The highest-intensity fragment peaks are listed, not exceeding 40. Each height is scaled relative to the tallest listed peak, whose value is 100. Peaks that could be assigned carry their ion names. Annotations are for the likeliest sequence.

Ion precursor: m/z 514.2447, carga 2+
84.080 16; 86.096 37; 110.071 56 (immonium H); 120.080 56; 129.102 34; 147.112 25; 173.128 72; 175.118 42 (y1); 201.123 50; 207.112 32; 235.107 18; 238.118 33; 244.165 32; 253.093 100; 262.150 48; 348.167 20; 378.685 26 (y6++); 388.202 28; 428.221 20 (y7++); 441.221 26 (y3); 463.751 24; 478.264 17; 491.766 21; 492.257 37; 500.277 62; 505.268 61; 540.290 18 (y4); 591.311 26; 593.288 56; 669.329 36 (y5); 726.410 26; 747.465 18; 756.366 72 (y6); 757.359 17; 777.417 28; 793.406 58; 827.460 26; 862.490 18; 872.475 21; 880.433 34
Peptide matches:
1) GDVSEVHER (prob. 0.99)
Mods: none | Molecular formula: C41H66N14O17 | Calculated mass: 1026.4730 Da | Explained intensity: 21% | Precursor neutral mass: 1026.475 Da | Peptide ends: one end was not made by the enzyme | Order not fixed by the main ion series: G1-D2, H7-E8

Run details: The peptides result from digestion with trypsin. Precursor fragmentation: HCD.